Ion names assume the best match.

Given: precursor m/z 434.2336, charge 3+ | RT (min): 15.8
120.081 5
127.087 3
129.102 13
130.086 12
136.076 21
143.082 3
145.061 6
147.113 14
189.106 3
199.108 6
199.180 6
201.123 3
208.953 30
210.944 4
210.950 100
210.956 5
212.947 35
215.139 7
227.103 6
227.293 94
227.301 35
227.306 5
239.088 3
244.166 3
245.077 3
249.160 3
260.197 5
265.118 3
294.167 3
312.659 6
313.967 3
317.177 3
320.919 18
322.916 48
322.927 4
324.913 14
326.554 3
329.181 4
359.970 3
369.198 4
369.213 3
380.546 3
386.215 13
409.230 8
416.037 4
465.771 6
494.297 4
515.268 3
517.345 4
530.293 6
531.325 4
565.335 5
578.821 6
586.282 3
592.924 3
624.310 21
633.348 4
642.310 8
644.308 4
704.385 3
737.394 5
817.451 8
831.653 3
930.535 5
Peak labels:
mz,ion
147.113,y(1)
129.102,y(1)-H2O
386.215,y(11)(3+)
130.086,y(1)-NH3
409.230,y(8)(2+)
817.451,y(8)
465.771,y(9)(2+)
530.293,y(10)(2+)
578.821,y(11)(2+)
145.061,b(2)
930.535,y(9)
517.345,y(4)
Possible sequences:
1) SGPELGGDATIRK (0.90)
Molecular formula: C54H93N17O20 | Share of listed intensity explained: 15% | Cleavages seen: 6 of 12 | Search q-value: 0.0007 | Observed mass: 1299.679 Da | Order taken from the database: S1-G2, G6-A9, T10-R12

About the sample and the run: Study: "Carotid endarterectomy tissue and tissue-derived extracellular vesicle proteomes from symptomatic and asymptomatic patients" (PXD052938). Organism of origin: Homo sapiens. The protein sample was treated with trypsin for digestion. Spectra from Orbitrap Exploris 480, fragmentation method HCD.